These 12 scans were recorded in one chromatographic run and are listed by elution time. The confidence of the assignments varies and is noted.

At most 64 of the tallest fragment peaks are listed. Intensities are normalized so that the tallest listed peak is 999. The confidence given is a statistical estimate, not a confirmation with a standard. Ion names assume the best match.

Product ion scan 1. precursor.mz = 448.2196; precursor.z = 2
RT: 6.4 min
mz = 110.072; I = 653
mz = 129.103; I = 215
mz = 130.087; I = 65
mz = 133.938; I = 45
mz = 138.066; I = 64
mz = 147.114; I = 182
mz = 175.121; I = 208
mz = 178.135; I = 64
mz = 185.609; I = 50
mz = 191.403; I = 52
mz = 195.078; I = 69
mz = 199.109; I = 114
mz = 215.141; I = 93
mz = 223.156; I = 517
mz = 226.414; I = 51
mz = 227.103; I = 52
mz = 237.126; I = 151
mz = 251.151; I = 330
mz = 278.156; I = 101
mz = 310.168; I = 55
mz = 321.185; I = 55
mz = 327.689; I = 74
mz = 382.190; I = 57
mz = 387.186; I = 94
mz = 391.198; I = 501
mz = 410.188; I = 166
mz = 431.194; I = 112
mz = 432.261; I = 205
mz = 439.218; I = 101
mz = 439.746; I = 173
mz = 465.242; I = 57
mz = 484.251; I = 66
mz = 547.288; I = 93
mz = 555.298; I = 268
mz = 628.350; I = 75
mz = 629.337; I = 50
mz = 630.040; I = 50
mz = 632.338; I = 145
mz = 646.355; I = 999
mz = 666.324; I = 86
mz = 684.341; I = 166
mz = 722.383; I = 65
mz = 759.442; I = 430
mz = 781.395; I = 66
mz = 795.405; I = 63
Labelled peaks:
147.114 → y1
484.251 → y4
555.298 → y5
278.156 → y5(2+)
684.341 → y6
781.395 → y7
391.198 → y7(2+)
129.103 → y1-H2O
130.087 → y1-NH3
666.324 → y6-H2O
382.190 → y7-H2O(2+)
195.078 → b2-NH3
439.218 → parent-H2O(2+)
110.072 → immonium H
Likeliest peptide: NPEAEAHK - 95%
Calculated mass: 894.4195 Da
Precursor mass error: +5.7 ppm

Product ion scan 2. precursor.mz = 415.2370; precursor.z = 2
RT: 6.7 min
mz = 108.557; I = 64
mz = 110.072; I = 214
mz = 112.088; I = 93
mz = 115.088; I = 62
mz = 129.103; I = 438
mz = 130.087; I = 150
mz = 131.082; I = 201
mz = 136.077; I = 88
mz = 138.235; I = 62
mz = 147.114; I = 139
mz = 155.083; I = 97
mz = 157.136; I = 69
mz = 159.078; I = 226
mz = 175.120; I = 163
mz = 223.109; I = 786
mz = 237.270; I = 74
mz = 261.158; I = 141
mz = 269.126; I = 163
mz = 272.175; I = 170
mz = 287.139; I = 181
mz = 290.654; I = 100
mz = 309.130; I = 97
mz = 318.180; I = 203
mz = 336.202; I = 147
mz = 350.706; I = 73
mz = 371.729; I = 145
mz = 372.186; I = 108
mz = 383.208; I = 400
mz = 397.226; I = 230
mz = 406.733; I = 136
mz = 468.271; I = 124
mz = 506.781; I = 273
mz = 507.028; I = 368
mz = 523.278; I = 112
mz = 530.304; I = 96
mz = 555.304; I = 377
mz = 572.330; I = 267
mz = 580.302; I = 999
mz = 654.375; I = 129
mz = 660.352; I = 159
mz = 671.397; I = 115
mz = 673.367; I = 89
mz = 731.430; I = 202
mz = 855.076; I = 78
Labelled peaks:
175.120 → y1
272.175 → y2
572.330 → y5
671.397 → y6
336.202 → y6(2+)
371.729 → y7(2+)
159.078 → b2
468.271 → y4-NH3
555.304 → y5-NH3
654.375 → y6-NH3
131.082 → a2
112.088 → immonium R-NH3
Likeliest peptide: SAVSGRPR - 75%; none of these - 25%

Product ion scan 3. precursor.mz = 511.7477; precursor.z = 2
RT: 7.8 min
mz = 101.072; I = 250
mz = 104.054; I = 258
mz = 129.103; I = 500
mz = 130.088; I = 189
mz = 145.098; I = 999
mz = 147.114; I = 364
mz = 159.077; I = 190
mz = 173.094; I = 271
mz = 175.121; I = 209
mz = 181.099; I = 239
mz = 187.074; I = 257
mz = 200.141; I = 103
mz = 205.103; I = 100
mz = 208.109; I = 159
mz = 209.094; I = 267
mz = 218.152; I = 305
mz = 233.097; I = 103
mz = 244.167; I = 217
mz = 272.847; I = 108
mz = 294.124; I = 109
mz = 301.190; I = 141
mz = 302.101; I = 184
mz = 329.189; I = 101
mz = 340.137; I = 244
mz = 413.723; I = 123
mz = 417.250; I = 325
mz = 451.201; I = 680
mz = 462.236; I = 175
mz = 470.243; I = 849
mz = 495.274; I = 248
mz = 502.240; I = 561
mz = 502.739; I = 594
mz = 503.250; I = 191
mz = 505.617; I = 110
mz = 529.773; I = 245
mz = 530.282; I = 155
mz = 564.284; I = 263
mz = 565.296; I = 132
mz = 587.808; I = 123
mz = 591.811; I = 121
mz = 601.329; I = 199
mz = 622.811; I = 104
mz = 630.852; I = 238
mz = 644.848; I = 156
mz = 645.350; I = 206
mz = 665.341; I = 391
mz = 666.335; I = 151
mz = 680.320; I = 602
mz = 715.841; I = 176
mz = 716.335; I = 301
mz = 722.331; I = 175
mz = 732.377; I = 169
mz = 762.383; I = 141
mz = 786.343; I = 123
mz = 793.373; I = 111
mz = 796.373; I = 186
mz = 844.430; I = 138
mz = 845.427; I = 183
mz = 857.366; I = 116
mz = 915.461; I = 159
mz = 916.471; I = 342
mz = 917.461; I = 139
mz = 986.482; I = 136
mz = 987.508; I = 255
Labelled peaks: no assignments
Likeliest peptide: unassigned

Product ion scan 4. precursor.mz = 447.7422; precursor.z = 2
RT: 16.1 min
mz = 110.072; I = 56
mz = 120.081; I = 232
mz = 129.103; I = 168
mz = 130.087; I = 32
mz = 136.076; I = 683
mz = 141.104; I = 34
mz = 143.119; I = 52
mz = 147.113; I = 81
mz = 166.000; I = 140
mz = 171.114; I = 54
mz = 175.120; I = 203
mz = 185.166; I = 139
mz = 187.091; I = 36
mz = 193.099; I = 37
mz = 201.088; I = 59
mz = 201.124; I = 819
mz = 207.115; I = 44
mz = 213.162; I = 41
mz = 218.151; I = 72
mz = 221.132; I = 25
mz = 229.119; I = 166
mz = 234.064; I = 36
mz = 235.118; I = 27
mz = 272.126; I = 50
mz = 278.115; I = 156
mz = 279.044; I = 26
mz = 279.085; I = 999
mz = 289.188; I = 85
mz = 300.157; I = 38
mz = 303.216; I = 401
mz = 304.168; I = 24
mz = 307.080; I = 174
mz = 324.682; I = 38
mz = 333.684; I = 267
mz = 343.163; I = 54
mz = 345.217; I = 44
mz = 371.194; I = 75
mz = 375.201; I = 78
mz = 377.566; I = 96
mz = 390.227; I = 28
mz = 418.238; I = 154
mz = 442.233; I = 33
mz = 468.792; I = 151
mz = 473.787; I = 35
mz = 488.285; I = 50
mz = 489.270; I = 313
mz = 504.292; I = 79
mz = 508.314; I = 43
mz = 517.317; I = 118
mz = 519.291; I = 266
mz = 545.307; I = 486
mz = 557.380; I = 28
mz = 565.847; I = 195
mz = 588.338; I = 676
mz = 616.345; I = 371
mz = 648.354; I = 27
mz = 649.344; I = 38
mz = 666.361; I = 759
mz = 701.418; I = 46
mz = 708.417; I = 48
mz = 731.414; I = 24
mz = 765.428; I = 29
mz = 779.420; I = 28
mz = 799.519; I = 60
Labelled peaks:
175.120 → y1
303.216 → y2
519.291 → y4
666.361 → y5
333.684 → y5(2+)
390.227 → y6(2+)
229.119 → b2
648.354 → y5-H2O
324.682 → y5-H2O(2+)
201.124 → a2
120.081 → immonium F
Likeliest peptide: DIFTDKR - 95%
Calculated mass: 893.4607 Da
Precursor mass error: +10.2 ppm
Probably co-isolated: GGYAGLAER, charge 2, m/z 447.23; its peaks: b3 278.115, y3 375.201, y4 488.285, y5 545.307, y6 616.345

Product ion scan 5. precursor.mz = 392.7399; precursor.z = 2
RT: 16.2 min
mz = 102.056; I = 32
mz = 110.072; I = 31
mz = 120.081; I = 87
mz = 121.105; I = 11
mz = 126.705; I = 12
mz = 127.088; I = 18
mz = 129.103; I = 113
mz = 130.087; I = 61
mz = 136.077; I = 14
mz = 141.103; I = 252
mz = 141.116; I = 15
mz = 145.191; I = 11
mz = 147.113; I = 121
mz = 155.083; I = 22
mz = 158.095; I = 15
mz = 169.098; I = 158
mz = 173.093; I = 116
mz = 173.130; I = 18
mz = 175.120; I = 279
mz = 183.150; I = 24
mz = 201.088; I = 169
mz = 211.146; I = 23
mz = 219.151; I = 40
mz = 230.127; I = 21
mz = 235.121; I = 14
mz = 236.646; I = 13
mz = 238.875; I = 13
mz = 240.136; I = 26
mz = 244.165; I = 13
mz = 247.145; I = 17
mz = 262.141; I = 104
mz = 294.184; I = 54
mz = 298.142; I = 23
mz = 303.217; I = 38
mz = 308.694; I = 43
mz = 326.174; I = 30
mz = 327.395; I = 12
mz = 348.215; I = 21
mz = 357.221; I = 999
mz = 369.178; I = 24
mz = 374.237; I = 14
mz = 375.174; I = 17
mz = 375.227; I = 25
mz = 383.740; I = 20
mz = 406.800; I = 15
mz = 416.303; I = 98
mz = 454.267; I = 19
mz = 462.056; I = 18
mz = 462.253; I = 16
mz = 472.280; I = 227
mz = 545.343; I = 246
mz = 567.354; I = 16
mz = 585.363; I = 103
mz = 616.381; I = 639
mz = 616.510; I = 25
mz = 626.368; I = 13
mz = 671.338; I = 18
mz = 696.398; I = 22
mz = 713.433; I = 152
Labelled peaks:
175.120 → y1
416.303 → y3
545.343 → y4
616.381 → y5
308.694 → y5(2+)
713.433 → y6
357.221 → y6(2+)
169.098 → b2
240.136 → b3
369.178 → b4
158.095 → y1-NH3
348.215 → y6-H2O(2+)
141.103 → a2
173.093 → AE-CO internal
201.088 → AE internal
298.142 → PAE internal
102.056 → immonium E
Likeliest peptide: APAEKLR - 75%; none of these - 25%

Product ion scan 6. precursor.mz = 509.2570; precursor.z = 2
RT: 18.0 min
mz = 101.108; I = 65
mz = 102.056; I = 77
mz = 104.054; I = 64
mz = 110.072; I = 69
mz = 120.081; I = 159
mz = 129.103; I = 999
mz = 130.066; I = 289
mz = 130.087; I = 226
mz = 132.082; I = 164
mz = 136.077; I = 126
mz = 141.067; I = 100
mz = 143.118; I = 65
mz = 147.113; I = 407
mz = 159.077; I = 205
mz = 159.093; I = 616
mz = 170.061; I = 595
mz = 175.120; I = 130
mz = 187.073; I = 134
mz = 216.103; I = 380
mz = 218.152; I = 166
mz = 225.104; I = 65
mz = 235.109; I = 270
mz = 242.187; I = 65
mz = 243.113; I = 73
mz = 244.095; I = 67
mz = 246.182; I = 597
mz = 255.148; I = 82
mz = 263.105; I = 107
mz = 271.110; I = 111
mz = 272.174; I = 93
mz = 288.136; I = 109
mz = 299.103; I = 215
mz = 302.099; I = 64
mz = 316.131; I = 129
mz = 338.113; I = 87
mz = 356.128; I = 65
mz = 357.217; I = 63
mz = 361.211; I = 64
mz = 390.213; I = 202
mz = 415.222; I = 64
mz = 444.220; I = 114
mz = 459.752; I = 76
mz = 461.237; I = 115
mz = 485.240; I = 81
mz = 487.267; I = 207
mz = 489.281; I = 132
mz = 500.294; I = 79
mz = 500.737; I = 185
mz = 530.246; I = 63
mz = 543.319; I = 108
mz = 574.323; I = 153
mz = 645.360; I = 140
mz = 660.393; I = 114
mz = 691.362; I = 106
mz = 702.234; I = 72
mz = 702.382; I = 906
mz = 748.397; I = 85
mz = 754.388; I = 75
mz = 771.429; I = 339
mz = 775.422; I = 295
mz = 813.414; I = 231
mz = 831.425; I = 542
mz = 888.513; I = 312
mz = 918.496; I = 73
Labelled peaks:
147.113 → y1
218.152 → y2
461.237 → y4
574.323 → y5
645.360 → y6
702.382 → y7
831.425 → y8
316.131 → b2
129.103 → y1-H2O
130.087 → y1-NH3
813.414 → y8-H2O
288.136 → a2
101.108 → immonium K
102.056 → immonium E
159.093 → immonium W
Likeliest peptide: WEGALNEAK - 99%
Calculated mass: 1016.4927 Da
Precursor mass error: +6.6 ppm
Probably co-isolated: KLDSVIDVK, charge 2, m/z 508.81; its peaks: b2 242.187, y2 246.182, b3 357.217, y3 361.211, b5 543.319, y6 660.393, b7 771.429, y7 775.422, y8 888.513

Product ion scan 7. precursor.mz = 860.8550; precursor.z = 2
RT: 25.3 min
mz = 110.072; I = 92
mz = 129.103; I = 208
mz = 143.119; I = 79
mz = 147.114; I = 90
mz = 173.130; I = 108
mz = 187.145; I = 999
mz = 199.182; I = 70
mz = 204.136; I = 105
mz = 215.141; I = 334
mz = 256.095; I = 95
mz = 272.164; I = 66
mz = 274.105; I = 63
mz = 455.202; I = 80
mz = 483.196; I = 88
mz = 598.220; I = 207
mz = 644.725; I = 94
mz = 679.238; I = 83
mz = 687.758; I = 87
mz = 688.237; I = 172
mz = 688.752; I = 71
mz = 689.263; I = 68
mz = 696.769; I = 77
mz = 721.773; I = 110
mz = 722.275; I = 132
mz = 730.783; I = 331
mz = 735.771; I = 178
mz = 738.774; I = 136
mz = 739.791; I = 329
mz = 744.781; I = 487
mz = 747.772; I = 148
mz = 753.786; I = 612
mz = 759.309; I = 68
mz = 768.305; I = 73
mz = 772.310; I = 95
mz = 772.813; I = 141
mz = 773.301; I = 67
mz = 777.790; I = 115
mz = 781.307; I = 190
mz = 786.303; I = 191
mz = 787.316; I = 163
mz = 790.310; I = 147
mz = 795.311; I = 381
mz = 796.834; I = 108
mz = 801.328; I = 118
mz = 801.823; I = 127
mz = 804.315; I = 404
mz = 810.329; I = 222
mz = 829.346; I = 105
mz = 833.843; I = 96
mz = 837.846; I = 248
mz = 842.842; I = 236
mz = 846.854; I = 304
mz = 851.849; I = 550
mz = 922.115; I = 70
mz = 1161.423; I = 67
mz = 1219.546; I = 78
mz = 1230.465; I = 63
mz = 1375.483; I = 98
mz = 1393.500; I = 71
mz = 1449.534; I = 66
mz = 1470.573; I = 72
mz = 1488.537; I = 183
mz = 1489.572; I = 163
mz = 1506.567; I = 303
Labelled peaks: no assignments
Likeliest peptide: no confident match

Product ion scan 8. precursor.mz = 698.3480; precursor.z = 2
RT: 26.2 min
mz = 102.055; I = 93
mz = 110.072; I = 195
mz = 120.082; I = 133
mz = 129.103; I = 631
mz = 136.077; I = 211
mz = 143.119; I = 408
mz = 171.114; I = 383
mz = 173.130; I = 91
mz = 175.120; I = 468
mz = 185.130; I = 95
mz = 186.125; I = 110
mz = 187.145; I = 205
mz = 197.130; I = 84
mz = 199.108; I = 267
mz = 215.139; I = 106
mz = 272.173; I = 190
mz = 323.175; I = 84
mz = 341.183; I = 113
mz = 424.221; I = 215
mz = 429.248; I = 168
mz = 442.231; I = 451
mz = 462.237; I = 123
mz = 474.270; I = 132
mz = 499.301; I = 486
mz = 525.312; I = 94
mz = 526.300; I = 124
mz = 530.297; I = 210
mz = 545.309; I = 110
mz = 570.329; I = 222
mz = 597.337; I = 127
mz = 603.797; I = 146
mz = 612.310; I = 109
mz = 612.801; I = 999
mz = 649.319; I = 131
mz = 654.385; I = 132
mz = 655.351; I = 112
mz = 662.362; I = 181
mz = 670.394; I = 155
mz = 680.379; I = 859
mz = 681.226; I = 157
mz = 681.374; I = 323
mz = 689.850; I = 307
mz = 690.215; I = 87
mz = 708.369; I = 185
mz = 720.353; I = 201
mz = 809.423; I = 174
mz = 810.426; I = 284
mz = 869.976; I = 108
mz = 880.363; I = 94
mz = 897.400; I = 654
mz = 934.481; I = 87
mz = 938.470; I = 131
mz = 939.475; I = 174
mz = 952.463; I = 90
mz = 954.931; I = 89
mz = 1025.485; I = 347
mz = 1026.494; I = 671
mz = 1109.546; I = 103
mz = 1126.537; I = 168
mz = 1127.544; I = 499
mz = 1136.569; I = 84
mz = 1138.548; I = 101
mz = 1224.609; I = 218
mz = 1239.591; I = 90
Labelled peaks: no assignments
Likeliest peptide: no reliable match

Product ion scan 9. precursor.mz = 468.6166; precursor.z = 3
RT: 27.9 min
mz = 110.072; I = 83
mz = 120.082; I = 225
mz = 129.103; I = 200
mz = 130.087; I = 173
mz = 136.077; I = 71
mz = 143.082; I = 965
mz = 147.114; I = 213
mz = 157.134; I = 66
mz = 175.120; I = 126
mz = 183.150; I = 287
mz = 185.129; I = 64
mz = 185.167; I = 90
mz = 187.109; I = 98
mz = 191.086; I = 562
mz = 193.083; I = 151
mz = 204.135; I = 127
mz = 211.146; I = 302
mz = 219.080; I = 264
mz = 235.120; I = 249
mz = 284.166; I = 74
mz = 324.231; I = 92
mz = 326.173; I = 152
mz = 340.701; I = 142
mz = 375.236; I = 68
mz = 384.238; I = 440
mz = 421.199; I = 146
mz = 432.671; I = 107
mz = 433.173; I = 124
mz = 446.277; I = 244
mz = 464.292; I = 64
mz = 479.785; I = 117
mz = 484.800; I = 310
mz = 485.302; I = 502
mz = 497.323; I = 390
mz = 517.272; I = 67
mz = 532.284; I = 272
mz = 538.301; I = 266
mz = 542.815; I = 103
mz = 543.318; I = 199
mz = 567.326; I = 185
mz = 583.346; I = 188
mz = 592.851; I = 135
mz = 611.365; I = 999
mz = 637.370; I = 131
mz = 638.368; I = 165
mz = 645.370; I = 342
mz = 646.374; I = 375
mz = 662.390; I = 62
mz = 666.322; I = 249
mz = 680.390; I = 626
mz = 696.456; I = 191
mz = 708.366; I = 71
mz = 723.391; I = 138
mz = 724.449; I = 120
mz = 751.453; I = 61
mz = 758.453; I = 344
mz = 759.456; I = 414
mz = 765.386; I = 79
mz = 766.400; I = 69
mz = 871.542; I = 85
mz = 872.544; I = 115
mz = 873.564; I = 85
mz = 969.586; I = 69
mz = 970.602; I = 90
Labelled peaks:
147.114 → y1
446.277 → y3
583.346 → y4
680.390 → y5
340.701 → y5(2+)
384.238 → b4
497.323 → b5
611.365 → b6
724.449 → b7
479.785 → b9(2+)
129.103 → y1-H2O
130.087 → y1-NH3
696.456 → a7
421.199 → PHW internal
110.072 → immonium H
Likeliest peptide: RGVAINIPHWIK - 98%
Calculated mass: 1402.8197 Da
Precursor mass error: +5.9 ppm
Probably co-isolated: SMVDPLLIGRDGK, charge 3, m/z 467.59; its peaks: y2 204.135, b2 219.080, y5 532.284, y6 645.370, y7 758.453, y8 871.542

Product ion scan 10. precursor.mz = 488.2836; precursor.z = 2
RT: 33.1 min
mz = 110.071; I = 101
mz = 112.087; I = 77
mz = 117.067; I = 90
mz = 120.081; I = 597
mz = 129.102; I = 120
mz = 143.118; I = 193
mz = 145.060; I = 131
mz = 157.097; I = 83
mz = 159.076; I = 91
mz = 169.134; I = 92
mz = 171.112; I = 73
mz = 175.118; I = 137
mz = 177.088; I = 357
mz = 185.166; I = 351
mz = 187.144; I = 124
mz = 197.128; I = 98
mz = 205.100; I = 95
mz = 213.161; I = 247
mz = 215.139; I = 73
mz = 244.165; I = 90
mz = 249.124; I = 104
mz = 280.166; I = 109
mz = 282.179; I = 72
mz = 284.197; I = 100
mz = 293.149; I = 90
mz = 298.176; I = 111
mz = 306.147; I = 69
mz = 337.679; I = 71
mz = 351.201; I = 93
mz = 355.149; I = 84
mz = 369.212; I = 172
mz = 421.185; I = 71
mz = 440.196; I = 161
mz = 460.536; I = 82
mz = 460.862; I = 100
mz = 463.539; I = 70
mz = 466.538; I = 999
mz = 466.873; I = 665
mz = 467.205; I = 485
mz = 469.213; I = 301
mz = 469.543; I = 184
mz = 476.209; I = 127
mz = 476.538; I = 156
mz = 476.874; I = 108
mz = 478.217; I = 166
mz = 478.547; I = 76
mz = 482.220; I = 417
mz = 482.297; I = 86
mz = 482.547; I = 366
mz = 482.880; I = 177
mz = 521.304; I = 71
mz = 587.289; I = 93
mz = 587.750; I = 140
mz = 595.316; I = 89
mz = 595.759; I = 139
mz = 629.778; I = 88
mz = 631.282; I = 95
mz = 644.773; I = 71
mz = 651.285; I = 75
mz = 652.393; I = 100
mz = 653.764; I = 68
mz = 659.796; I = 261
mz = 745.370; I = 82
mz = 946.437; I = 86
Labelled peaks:
177.088 → y2
595.316 → y6
213.161 → b2
284.197 → b3
652.393 → b7
159.076 → y2-H2O
306.147 → y3-H2O
185.166 → a2
120.081 → immonium F
Likeliest peptide: IVAPVTAFTG - 70%; none of these - 30%

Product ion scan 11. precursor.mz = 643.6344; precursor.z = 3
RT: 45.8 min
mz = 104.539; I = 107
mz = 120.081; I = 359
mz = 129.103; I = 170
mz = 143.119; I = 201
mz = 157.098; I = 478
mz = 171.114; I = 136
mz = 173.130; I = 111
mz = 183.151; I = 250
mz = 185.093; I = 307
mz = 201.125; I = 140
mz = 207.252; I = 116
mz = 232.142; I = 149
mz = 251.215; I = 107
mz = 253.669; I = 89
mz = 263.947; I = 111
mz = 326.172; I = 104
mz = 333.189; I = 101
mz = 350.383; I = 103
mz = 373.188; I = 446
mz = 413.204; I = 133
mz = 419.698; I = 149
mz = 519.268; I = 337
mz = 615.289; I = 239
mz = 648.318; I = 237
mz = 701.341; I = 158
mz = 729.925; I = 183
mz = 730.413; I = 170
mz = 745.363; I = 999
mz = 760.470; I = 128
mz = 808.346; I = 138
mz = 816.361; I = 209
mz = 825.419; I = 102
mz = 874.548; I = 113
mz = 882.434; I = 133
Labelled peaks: no assignments
Likeliest peptide: none found

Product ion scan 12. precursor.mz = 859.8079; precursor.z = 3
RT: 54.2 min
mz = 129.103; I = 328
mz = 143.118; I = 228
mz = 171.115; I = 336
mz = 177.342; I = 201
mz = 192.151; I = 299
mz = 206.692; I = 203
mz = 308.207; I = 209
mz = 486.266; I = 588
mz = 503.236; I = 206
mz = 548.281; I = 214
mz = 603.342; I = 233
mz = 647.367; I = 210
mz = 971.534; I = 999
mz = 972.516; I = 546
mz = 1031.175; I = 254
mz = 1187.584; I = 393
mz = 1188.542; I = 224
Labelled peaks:
603.342 → y5
971.534 → y9
486.266 → y9(2+)
1187.584 → y11
171.115 → b2
143.118 → a2
Likeliest peptide: VAVDNPLLDGLAIVDTPGVDSIIDR - 60%; none of these - 40%

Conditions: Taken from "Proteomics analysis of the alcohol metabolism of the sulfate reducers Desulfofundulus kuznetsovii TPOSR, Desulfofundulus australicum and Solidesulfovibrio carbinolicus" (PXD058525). Label-free proteomics of sulfate-reducing bacteria grown on different alcohols as electron donors, with lactate as a non-alcohol control, to identify the alcohol dehydrogenases and aldehyde oxidoreductases used. Desulfofundulus kuznetsovii TPOSR was grown on methanol, ethanol, propanediols, butanol, pentanol and heptanol, with and without cobalt and vitamin B12. Desulfofundulus australicum and Solidesulfovibrio carbinolicus were grown on methanol, ethanol and lactate, in biological triplicates. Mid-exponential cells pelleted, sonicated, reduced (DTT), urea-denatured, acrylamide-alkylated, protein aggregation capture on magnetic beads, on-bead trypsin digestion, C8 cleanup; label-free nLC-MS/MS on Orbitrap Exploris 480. Conditions of this sample: material: cells; genotype: wild type; treatment: electron donor: methanol; dose: 20 mM; medium: sulfate basal medium with cobalt and vitamin B12; time: mid-exponential phase. The digesting enzyme was trypsin. Peptides were fragmented with HCD and the spectra were recorded on Orbitrap Exploris 480.